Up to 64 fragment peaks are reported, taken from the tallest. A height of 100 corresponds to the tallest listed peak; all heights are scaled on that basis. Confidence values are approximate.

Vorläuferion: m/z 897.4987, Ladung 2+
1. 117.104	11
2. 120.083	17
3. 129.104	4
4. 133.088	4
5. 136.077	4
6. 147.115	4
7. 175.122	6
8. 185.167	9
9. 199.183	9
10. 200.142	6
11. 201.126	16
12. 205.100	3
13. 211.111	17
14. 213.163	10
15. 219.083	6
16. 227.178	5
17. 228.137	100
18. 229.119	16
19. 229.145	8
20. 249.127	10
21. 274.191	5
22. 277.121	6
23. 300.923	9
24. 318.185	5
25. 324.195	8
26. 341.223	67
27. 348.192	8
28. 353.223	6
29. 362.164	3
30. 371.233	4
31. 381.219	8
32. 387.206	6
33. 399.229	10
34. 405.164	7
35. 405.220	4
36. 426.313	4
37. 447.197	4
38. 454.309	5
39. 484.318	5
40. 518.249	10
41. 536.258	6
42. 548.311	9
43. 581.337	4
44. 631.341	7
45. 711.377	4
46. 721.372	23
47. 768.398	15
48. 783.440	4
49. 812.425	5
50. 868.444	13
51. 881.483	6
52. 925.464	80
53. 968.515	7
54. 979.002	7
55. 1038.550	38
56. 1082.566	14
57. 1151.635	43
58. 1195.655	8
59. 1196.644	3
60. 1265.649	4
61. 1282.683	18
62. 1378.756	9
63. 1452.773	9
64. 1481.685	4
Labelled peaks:
mz,ion
147.115,y1 +K
348.192,y3 +NS
548.311,y5 +SL
711.377,y6 +Y
768.398,y7 +G
881.483,y8 +L
968.515,y9 +S
1082.566,y10 +N
1195.655,y11 +L
1282.683,y12 +S
1452.773,y14 +GL
783.440,y15++ +I
229.119,b2 +EV
399.229,b4 +IG
129.104,y1-H2O
1265.649,y12-NH3
211.111,b2-H2O
324.195,b3-H2O
381.219,b4-H2O
581.337,b6-H2O
201.126,a2
371.233,a4
136.077,Y immonium
Proposed sequence: EVIGLSLNSLGYSLNSK, confident, 99%
Chemical formula: C79H132N20O27; Calculated mass: 1792.9571 Da; Explained intensity: 26%; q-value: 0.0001; Source protein: ABC transporter substrate-binding protein (RAK27_03820, A0AAW9JQC4); Location: 178-194

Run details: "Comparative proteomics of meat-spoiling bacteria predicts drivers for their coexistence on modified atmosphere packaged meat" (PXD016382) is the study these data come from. Conditions of this sample: material: bacterial cells; medium: meat simulation medium; time: exponential growth phase. Digestion enzyme: trypsin. Mass spectrometer Q Exactive HF-X, fragmentation HCD.